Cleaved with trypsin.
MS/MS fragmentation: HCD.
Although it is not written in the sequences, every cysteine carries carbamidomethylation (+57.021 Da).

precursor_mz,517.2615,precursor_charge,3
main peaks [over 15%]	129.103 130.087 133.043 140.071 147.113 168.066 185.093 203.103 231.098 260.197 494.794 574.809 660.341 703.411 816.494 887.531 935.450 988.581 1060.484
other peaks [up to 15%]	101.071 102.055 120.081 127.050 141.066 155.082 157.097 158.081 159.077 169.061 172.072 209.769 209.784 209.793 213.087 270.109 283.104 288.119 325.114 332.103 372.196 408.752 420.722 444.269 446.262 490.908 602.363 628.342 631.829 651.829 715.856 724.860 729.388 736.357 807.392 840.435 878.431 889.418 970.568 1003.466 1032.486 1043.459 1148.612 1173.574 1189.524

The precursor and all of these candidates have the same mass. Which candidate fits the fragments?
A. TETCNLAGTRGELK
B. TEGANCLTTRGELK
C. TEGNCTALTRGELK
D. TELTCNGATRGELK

Candidate C. Matches among the b and y ions: 8 for A, 10 for B, 18 for C and 8 for D.

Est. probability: 0.99
Fragment assignments: 102.06 -> imm(E), 129.10 -> y1-18, 130.09 -> y1-17, 133.04 -> imm(C(cam)), 147.11 -> y1, 172.07 -> int GN, 203.10 -> a2, 213.09 -> b2-18, 231.10 -> b2, 260.20 -> y2, 270.11 -> b3-18, 288.12 -> b3, 332.10 -> int GNC, 408.75 -> y7^2, 444.27 -> y8^2, 446.26 -> y4, 494.79 -> y9^2, 574.81 -> y10^2, 602.36 -> y5, 631.83 -> y11^2, 651.83 -> y12-17^2, 660.34 -> y12^2, 703.41 -> y6, 715.86 -> y13-18^2, 724.86 -> y13^2, 816.49 -> y7, 887.53 -> y8, 970.57 -> y9-18, 988.58 -> y9, 1148.61 -> y10